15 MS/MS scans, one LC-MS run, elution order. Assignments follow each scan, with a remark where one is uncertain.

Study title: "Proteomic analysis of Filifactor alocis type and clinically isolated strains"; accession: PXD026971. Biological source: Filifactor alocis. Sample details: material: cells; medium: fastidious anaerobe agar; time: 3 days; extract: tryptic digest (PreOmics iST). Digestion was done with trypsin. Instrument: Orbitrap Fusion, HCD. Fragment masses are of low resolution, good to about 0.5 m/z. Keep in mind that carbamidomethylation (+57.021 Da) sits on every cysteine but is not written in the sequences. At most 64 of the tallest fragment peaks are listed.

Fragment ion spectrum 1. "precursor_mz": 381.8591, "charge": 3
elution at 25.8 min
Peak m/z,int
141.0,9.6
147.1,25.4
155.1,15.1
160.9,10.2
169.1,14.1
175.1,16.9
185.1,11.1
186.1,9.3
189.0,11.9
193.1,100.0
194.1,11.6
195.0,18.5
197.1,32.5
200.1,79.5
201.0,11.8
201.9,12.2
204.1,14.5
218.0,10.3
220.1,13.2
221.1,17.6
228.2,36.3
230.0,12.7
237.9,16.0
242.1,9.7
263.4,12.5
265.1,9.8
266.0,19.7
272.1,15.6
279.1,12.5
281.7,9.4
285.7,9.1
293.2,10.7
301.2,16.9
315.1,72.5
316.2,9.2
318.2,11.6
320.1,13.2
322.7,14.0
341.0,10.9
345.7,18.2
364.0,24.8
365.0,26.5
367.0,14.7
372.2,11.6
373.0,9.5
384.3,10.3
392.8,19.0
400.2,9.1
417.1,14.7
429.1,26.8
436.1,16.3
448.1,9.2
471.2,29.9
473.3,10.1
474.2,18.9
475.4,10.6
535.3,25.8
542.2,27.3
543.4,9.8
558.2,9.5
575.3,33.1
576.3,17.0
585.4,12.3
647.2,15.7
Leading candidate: no reliable match

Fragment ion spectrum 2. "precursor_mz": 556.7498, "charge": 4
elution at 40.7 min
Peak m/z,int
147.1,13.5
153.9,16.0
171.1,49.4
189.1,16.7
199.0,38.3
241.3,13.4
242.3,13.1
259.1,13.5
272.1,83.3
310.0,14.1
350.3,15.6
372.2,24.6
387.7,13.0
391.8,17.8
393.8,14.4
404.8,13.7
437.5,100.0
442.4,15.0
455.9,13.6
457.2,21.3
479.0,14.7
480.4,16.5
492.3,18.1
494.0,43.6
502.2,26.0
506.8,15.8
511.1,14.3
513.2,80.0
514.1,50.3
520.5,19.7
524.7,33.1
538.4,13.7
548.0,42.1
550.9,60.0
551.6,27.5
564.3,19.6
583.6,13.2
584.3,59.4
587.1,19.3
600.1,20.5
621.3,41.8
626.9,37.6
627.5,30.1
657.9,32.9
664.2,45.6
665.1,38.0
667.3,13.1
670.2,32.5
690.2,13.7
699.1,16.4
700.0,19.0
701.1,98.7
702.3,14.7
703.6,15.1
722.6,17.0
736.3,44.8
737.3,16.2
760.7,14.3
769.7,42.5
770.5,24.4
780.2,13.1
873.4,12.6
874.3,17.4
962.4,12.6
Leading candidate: ESEEVIHAMSTHHGDYEPR
Reliability: confident, 98%
Peak annotations: 272.1 y2 +PR; 564.3 y4 +YE; 736.3 y6 +GD; 873.4 y7 +H; 437.5 y7++; 600.1 y10++ +STH; 701.1 y12++ +AM; 769.7 y13++ +H; 584.3 y15+++ +VI; 670.2 y17+++ +EE; 457.2 b4-H2O; 667.3 b12-H2O++; 189.1 a2; 737.3 y6 iso1

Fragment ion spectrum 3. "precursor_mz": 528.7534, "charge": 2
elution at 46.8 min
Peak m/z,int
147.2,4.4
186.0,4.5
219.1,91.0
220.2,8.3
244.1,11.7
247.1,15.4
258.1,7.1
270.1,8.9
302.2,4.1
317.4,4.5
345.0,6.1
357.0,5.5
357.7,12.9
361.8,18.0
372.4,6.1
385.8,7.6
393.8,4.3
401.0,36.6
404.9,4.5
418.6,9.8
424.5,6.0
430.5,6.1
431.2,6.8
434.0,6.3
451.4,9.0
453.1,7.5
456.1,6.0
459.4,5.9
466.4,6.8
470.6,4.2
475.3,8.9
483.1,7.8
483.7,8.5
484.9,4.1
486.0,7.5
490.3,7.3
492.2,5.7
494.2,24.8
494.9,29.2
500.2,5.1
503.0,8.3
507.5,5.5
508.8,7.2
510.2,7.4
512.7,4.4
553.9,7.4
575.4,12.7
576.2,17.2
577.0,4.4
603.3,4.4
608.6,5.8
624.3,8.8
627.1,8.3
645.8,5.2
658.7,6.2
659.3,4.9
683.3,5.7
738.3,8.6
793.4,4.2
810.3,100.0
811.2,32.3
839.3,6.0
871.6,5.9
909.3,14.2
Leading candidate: FVGEDFSQK
Reliability: leaning, 70%
Other possibilities: anything else (doubtful, 30%)
Peak annotations: 147.2 y1 +K; 624.3 y5; 810.3 y7 +GE; 909.3 y8 +V; 247.1 b2 +FV; 258.1 y2-NH3; 492.2 y4-NH3; 219.1 a2; 811.2 y7 iso1

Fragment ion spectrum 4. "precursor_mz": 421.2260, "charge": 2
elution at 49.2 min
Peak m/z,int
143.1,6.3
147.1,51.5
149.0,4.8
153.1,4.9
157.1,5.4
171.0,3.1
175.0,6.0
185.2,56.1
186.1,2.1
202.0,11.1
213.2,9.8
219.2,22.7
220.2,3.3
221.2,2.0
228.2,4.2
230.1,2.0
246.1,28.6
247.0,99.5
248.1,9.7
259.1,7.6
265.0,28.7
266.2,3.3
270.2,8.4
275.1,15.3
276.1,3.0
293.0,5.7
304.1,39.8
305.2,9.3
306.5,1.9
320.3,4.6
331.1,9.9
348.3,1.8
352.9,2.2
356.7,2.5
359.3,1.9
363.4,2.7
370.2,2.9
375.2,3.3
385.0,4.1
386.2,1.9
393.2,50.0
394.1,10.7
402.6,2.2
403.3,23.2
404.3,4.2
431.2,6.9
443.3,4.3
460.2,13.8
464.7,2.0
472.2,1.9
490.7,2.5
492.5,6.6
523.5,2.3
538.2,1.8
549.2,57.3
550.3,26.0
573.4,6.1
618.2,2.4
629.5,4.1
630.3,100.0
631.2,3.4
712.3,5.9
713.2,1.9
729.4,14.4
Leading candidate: unknown

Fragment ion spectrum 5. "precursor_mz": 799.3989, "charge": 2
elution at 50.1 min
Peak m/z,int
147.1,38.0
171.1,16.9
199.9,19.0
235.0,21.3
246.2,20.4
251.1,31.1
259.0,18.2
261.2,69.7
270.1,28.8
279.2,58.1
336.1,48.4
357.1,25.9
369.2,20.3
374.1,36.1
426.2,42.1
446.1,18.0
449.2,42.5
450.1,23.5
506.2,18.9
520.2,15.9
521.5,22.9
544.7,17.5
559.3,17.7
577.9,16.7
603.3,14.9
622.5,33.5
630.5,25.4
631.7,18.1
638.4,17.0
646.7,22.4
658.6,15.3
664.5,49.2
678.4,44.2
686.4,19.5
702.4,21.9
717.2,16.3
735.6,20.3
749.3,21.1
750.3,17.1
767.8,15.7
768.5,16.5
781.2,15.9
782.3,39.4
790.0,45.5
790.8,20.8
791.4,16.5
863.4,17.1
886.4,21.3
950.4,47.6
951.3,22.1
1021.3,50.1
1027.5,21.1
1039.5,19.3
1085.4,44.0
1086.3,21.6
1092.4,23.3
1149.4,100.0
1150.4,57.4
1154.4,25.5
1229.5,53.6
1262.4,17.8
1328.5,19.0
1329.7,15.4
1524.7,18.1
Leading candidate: not identified

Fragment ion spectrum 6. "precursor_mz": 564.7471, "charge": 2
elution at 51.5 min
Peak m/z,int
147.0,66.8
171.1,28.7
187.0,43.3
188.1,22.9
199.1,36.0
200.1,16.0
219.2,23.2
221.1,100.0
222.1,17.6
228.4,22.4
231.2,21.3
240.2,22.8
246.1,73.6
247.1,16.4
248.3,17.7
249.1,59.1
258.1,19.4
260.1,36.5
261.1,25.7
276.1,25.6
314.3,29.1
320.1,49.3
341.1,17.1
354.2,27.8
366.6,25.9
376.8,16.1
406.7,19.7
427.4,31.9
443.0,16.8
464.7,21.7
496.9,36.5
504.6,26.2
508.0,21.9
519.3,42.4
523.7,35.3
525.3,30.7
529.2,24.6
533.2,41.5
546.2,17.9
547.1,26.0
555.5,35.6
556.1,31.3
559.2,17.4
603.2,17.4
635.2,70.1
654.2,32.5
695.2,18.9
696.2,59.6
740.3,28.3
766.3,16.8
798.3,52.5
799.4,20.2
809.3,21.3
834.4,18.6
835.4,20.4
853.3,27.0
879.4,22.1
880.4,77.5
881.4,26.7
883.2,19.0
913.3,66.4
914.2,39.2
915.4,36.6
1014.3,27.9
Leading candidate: none found

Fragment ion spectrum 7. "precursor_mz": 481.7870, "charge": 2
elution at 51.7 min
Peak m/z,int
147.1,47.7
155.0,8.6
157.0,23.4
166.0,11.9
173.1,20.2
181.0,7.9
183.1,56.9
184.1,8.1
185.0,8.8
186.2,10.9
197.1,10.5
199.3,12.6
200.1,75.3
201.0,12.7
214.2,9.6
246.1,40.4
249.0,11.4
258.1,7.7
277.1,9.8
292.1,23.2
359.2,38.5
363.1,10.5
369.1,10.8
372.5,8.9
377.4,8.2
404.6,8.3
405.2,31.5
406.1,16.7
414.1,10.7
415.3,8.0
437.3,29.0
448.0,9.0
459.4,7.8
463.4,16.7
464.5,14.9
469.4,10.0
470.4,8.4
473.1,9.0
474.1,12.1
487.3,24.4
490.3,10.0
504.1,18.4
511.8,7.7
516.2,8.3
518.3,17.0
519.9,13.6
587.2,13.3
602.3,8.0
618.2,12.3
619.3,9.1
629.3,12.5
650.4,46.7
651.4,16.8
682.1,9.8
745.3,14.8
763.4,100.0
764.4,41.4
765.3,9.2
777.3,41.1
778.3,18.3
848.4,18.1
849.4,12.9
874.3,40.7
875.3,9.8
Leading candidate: AQIYQLVK
Reliability: confident, 98%
Peak annotations: 147.1 y1 +K; 246.1 y2 +V; 359.2 y3 +L; 487.3 y4 +Q; 650.4 y5 +Y; 763.4 y6 +I; 200.1 b2 +AQ; 183.1 b2-NH3; 587.2 b5-NH3; 651.4 y5 iso1; 764.4 y6 iso1

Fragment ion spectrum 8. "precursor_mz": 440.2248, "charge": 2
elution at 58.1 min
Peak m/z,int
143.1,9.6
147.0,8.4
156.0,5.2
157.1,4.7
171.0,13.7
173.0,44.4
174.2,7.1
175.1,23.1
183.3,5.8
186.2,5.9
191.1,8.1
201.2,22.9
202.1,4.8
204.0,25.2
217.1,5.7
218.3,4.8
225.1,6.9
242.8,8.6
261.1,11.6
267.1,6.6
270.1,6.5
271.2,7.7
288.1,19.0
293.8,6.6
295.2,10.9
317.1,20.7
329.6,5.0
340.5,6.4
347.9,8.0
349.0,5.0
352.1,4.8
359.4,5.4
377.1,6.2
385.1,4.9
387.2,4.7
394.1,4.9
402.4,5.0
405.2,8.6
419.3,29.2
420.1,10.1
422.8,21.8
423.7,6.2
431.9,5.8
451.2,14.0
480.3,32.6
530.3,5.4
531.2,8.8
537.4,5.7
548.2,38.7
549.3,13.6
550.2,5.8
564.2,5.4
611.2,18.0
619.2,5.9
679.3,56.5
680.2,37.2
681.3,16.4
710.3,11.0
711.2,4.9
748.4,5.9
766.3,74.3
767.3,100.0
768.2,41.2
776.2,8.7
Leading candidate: LSMEMLR
Reliability: confident, 98%
Peak annotations: 175.1 y1 +R; 288.1 y2 +L; 419.3 y3 +M; 548.2 y4 +E; 679.3 y5 +M; 766.3 y6 +S; 201.2 b2 +LS; 270.1 y2-H2O; 271.2 y2-NH3; 530.3 y4-H2O; 748.4 y6-H2O; 173.0 a2; 564.2 a5; 420.1 y3 iso1; 549.3 y4 iso1

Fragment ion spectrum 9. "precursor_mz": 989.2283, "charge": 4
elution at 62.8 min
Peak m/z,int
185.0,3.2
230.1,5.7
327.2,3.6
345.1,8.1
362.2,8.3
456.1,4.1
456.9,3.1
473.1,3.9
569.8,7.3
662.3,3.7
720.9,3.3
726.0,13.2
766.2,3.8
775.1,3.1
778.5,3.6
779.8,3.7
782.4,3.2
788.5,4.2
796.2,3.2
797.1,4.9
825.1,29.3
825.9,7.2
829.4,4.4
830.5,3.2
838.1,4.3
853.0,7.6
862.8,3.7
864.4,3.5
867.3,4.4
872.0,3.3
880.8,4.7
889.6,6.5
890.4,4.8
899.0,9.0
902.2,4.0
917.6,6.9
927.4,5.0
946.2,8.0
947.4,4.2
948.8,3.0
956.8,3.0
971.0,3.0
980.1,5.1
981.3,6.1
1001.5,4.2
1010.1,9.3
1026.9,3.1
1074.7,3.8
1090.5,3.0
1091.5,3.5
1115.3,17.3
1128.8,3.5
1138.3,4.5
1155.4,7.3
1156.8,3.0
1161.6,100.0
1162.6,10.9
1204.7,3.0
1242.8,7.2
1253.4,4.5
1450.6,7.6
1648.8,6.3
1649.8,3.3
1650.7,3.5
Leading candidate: none found

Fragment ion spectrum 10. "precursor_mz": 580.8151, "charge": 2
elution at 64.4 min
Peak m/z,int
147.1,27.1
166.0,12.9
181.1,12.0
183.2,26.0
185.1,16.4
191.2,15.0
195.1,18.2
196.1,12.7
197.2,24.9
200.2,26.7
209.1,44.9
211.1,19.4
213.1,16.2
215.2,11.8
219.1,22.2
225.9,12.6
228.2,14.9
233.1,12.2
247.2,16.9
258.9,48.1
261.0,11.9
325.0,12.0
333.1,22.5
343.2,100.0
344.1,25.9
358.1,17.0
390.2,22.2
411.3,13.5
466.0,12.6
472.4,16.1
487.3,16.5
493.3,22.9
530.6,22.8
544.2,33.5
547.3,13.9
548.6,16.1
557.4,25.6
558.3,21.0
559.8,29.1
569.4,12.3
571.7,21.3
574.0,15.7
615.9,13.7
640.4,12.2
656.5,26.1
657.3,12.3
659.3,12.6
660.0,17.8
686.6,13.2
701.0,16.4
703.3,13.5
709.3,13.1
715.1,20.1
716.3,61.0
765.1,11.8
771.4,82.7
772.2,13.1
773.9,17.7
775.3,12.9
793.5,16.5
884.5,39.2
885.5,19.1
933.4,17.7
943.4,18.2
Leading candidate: EM[+15.9949]IDVTIPVK
Reliability: leaning, 75%
Other possibilities: anything else (doubtful, 25%)
Peak annotations: 147.1 y1 +K; 343.2 y3 +PV; 557.4 y5 +TI; 656.5 y6 +V; 771.4 y7 +D; 884.5 y8 +I; 390.2 b3 +EM[+15.9949]I; 228.2 y2-H2O; 258.9 b2-H2O; 571.7 precursor-H2O++; 772.2 y7 iso1; 885.5 y8 iso1

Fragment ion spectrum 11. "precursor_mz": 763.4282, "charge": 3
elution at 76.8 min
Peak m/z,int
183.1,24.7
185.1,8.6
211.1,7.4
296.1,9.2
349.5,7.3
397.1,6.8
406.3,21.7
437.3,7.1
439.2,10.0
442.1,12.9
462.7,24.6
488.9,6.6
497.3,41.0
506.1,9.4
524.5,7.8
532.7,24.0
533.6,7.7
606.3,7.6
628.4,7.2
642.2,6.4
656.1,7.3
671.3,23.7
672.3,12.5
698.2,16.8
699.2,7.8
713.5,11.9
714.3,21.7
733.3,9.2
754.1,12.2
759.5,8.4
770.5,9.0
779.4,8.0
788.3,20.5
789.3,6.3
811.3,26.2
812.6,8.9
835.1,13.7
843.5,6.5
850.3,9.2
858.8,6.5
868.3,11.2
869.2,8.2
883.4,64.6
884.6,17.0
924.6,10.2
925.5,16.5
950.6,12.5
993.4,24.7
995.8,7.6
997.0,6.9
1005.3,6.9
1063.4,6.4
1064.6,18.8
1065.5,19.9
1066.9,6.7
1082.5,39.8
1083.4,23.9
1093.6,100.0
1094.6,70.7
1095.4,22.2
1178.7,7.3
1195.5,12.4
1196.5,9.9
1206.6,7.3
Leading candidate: HPYTQALLSAIPIPDPEVAKK
Reliability: fairly confident, 90%
Peak annotations: 671.3 y6; 883.4 y8 +PD; 442.1 y8++; 1093.6 y10 +PI; 1206.6 y11 +I; 698.2 b6; 349.5 b6++; 811.3 b7 +L; 406.3 b7++; 924.6 b8 +L; 462.7 b8++; 1082.5 b10 +SA; 1195.5 b11 +I; 1066.9 y20-H2O++; 993.4 b9-H2O; 497.3 b9-H2O++; 1065.5 b10-NH3; 532.7 b10-H2O++; 672.3 y6 iso1; 699.2 b6 iso1; 884.6 y8 iso1; 1083.4 b10 iso1; 1094.6 y10 iso1; 1196.5 b11 iso1

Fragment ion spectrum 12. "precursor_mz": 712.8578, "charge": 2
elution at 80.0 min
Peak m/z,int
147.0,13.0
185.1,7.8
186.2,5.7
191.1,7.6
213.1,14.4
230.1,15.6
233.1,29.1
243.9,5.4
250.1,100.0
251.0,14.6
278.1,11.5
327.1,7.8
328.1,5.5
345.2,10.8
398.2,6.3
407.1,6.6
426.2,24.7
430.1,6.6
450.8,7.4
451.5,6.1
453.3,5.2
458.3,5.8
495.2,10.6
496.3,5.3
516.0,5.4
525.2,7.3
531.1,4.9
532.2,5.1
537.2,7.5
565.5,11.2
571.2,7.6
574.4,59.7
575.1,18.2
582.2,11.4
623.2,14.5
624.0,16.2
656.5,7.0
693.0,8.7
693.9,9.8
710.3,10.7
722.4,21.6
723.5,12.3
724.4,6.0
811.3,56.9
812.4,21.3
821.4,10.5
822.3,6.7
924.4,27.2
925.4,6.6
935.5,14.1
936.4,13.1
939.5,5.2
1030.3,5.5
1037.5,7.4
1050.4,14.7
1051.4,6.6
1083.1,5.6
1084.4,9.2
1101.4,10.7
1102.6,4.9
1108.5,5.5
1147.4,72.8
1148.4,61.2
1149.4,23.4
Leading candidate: NYPDNVVSEFIK
Reliability: confident, 98%
Peak annotations: 147.0 y1 +K; 407.1 y3 +FI; 623.2 y5 +SE; 722.4 y6 +V; 821.4 y7 +V; 935.5 y8 +N; 1050.4 y9 +D; 1147.4 y10 +P; 574.4 y10++; 278.1 b2 +NY; 250.1 a2; 723.5 y6 iso1; 822.3 y7 iso1; 1051.4 y9 iso1; 1148.4 y10 iso1

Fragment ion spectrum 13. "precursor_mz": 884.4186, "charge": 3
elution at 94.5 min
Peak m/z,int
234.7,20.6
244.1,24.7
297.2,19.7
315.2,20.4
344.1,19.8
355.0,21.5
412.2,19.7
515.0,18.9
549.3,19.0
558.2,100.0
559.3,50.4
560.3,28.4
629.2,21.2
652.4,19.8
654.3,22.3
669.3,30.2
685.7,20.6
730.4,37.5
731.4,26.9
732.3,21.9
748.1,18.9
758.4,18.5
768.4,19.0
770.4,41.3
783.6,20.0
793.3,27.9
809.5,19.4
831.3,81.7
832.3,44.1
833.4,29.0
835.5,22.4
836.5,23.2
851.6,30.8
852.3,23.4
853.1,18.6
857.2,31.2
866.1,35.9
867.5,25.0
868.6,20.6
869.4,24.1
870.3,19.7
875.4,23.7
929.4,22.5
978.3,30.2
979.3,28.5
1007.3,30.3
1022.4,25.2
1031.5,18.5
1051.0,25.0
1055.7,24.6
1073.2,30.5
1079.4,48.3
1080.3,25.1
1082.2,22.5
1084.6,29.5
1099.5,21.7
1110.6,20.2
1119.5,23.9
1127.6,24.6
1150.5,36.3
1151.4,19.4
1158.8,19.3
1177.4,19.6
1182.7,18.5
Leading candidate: unassigned

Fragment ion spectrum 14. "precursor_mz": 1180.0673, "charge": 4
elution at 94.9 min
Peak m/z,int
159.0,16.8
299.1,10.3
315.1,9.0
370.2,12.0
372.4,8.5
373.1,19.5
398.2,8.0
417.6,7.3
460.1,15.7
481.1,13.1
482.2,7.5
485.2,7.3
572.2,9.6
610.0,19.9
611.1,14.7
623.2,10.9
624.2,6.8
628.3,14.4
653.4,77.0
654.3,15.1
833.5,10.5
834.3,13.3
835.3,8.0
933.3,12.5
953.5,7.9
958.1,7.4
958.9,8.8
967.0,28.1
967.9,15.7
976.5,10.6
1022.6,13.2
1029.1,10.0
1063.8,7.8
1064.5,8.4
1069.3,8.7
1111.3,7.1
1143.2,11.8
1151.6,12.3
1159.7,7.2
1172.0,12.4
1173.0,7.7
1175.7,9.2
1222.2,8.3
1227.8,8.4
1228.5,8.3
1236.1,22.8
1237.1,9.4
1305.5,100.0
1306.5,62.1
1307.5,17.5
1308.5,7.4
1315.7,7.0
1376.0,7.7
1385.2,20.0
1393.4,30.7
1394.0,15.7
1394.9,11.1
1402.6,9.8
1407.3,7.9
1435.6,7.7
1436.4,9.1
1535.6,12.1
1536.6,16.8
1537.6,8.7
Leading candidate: unassigned

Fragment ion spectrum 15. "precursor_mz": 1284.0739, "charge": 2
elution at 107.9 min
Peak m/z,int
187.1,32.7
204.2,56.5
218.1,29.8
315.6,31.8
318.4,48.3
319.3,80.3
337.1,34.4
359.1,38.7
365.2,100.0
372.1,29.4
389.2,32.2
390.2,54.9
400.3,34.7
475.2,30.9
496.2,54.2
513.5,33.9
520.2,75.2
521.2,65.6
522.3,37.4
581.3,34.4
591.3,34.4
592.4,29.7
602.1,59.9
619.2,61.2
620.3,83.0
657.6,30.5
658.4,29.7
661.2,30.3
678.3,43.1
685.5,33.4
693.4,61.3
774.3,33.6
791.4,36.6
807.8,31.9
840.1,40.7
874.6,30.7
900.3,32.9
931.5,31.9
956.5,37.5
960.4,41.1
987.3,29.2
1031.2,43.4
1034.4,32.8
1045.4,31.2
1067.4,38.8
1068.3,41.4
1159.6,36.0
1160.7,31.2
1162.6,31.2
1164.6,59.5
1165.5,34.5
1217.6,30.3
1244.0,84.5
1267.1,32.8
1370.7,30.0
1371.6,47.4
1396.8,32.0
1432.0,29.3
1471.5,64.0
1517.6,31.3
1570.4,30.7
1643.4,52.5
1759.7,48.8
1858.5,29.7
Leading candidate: no confident match